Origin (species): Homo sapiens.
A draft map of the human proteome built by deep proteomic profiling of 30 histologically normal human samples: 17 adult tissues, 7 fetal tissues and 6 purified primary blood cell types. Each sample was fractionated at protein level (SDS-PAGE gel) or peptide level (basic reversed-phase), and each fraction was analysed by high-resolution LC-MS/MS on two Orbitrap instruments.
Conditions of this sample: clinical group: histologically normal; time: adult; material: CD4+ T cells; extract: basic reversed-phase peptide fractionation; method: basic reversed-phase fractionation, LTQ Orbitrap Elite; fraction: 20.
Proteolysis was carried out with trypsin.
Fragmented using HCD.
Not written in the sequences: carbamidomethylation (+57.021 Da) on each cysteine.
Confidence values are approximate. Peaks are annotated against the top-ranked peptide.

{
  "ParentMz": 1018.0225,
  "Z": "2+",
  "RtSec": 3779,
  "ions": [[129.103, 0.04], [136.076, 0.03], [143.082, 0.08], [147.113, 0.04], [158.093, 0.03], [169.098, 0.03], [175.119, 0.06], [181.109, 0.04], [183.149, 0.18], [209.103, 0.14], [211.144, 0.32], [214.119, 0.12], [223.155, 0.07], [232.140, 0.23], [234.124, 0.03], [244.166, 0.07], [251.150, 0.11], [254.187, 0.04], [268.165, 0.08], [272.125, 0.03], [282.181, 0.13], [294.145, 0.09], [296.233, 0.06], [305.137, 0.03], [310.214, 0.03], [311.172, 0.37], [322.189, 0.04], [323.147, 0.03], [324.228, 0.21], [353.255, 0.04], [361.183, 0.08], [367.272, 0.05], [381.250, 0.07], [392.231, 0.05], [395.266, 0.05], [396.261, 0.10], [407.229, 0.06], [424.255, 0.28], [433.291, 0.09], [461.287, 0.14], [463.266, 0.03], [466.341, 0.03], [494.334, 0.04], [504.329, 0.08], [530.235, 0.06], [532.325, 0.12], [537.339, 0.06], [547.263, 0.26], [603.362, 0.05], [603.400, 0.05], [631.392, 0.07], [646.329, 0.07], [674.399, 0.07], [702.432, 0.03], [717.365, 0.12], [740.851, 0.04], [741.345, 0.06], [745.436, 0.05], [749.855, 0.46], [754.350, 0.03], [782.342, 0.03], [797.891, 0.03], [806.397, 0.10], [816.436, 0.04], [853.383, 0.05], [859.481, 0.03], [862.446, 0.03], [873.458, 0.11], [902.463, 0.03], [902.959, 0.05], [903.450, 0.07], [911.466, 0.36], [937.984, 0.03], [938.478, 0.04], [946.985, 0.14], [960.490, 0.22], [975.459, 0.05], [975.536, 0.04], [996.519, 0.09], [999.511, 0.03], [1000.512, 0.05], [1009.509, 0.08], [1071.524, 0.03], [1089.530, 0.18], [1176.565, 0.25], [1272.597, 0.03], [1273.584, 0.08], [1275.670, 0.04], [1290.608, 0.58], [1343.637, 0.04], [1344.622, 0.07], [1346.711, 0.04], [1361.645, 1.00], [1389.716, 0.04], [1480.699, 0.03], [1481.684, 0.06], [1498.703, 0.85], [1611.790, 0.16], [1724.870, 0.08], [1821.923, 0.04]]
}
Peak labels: 175.119 y1, 232.140 y2, 361.183 y3, 547.263 y4, 646.329 y5, 717.365 y6, 816.436 y7, 873.458 y8, 960.490 y9, 1089.530 y10, 1176.565 y11, 1290.608 y12, 1361.645 y13, 1498.703 y14, 749.855 y14^2, 1611.790 y15, 806.397 y15^2, 1724.870 y16, 1821.923 y17, 911.466 y17^2, 946.985 y18^2, 143.082 b1, 214.119 b2, 311.172 b3, 424.255 b4, 537.339 b5, 674.399 b6, 745.436 b7, 859.481 b8, 1389.716 b14, 902.463 b17^2, 158.093 y1-NH3, 530.235 y4-NH3, 1071.524 y10-H2O, 1272.597 y12-H2O, 1273.584 y12-NH3, 1343.637 y13-H2O, 1344.622 y13-NH3, 1480.699 y14-H2O, 1481.684 y14-NH3, 740.851 y14-H2O^2, 741.345 y14-NH3^2, 797.891 y15-NH3^2, 902.959 y17-NH3^2, 937.984 y18-H2O^2, 938.478 y18-NH3^2, 396.261 a4, 1009.509 precursor-NH3^2, 169.098 int(AP), 181.109 int(HA-CO), 183.149 int(PL-CO), 209.103 int(HA), 211.144 int(PL), 223.155 int(LH-CO), 251.150 int(LH), 282.181 int(APL), 322.189 int(LHA), 323.147 int(HAN), 324.228 int(PLL), 395.266 int(APLL), 461.287 int(PLLH), 532.325 int(PLLHA)
Peptide: [Carbamyl]-VAPLLHANSESGVAVWEGR, confident
Modified residues: carbamylation on the N-terminus
Calculated monoisotopic mass: 2034.0283 Da
Explained intensity: 83%
From protein: Kelch-like protein 36 (KLHL36, Q8N4N3)
Residues: 529-547
Organism: Homo sapiens
Order taken from the database: none